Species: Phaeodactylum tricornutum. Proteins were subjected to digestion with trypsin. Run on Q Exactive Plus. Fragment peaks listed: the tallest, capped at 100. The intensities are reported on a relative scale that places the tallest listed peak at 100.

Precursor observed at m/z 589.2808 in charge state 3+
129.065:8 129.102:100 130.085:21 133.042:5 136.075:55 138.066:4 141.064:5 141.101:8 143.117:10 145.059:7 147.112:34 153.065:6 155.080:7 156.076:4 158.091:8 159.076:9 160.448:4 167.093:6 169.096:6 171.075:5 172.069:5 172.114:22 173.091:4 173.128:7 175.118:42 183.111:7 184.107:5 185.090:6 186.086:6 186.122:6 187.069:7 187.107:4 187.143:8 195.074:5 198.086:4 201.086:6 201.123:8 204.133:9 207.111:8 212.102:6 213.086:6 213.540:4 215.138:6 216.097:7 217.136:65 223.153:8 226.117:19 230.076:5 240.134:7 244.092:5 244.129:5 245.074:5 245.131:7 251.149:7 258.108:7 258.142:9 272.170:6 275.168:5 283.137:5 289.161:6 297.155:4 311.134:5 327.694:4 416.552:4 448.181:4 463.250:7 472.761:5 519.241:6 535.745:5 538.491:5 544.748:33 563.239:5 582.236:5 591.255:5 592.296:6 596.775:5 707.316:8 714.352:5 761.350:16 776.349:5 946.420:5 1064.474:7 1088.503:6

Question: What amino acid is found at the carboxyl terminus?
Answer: That is lysine (K).

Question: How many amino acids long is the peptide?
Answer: Its length is 15 residues.

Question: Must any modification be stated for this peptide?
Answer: No modification to report.

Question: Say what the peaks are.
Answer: 147.112: y(1), 275.168: y(2), 463.250: y(4), 592.296: y(5), 707.316: y(6), 1064.474: y(9), 761.350: y(13)++, 245.131: b(2), 946.420: b(8), 129.102: y(1)-H2O, 130.085: y(1)-NH3, 258.142: y(2)-NH3, 217.136: a(2)

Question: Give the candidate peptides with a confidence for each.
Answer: {"MLNTNKEDLDESTQK": "high"}

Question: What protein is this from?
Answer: NAD(P)-binding domain-containing protein (PHATRDRAFT_47152, B7G2N7), residues 415 to 429.

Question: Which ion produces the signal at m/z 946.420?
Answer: m/z 946.420 represents b(8), namely the first 8 residues (MLNTNKED), charge 1+.

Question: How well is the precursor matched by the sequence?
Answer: The theoretical m/z is 589.2806, which gives an error of +0.3 ppm.